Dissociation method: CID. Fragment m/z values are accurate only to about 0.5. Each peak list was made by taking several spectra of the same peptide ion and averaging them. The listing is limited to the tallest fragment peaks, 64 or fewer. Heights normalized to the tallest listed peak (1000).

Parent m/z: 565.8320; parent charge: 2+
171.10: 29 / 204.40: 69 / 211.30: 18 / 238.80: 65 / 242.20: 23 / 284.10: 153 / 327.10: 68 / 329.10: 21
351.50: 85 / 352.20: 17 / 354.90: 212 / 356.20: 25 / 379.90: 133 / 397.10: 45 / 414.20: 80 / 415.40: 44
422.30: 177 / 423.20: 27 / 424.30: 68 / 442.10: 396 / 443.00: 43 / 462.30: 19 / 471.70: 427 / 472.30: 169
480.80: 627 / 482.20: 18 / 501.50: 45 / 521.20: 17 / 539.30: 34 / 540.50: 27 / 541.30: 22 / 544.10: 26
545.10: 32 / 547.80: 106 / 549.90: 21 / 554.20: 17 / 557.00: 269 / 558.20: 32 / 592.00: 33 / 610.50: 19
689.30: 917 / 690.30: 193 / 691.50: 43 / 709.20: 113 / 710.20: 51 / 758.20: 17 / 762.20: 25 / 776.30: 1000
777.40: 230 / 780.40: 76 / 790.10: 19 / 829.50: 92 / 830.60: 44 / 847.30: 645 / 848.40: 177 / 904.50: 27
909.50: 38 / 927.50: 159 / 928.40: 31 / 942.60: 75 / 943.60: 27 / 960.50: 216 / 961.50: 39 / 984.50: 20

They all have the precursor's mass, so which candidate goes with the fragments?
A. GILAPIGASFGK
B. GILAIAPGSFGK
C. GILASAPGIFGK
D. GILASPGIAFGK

GILASPGIAFGK, listed as D. b and y ions matched in the spectrum: 13 for A, 15 for B, 17 for C and 19 for D.

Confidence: 0.99
Matched peaks: [(171.10, "b2"), (284.10, "b3"), (327.10, "a4"), (354.90, "b4"), (379.90, "y8-H2O++"), (414.20, "a5"), (422.30, "y4"), (423.20, "y4 iso1"), (442.10, "b5"), (443.00, "b5 iso1"), (471.70, "y10-H2O++"), (480.80, "y10++"), (521.20, "b6-H2O"), (539.30, "b6"), (557.00, "precursor-H2O++"), (689.30, "y7"), (690.30, "y7 iso1"), (709.20, "b8"), (710.20, "b8 iso1"), (776.30, "y8"), (777.40, "y8 iso1"), (780.40, "b9"), (829.50, "y9-H2O"), (830.60, "y9-H2O iso1"), (847.30, "y9"), (848.40, "y9 iso1"), (909.50, "b10-H2O"), (927.50, "b10"), (928.40, "b10 iso1"), (942.60, "y10-H2O"), (943.60, "y10-H2O iso1"), (960.50, "y10"), (961.50, "y10 iso1"), (984.50, "b11")]